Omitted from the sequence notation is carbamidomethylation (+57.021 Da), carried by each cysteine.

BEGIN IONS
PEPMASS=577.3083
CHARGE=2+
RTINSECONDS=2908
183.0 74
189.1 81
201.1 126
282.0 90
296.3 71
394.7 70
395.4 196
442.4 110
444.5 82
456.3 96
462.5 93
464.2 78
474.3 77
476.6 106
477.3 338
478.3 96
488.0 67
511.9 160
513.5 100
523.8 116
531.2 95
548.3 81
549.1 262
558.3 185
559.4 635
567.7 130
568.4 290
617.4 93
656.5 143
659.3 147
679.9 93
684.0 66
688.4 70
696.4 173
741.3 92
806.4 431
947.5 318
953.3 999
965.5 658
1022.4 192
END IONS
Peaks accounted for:
b2-H2O 183.0
y2 189.1
b2 201.1
y7-H2O(2+) 394.7
b8-H2O(2+) 474.3
y8(2+) or b4-H2O 477.3
b9(2+) or y5 511.9
prec-H2O(2+) 568.4
y6 659.3
y7 806.4
b8-H2O 947.5
y8 953.3
b8 965.5
b9 1022.4
Peptide call: SIFFFHSVGL, probability 0.99
Molecular formula: C58H80N12O13
Calculated mass: 1152.5968 Da
Share of listed intensity explained: 54%
Cleavages seen: 5 of 9
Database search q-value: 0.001
Observed mass: 1152.602 Da
Specificity: one end was not made by the enzyme
Residues the ladder does not order: S1-I2, F5-V8

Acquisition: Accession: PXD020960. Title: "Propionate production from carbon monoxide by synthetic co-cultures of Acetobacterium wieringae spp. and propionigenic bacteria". The study's record names Acetobacterium wieringae and Anaerotignum neopropionicum DSM 3847. The study asks how a synthetic co-culture of the carboxydotrophic acetogen Acetobacterium wieringae strain JM and the propionigenic Anaerotignum neopropionicum converts carbon monoxide into propionate. Co-cultures grown on CO with acetate were sampled for proteomics at the acetogenic phase (day 4) and at later propionigenic phases (days 11 and 15); gel lanes were cut into slices and measured separately. Recorded for this sample: strain: Acetobacterium wieringae strain JM + Anaerotignum neopropionicum DSM 3847; material: cell pellet; treatment: carbon monoxide with 20 mM acetate; medium: basal medium with 1 mM formate, 0.1 g/L yeast extract, 20 mM acetate, CO/N2/CO2 (50:30:20) headspace; time: day 4; extract: SDS lysate, in-gel trypsin digest; fraction: gel slice 1. Enzymatic digestion was performed using trypsin. The spectra come from LTQ Orbitrap, and fragmentation was by CID. Fragment m/z values are accurate only to about 0.5.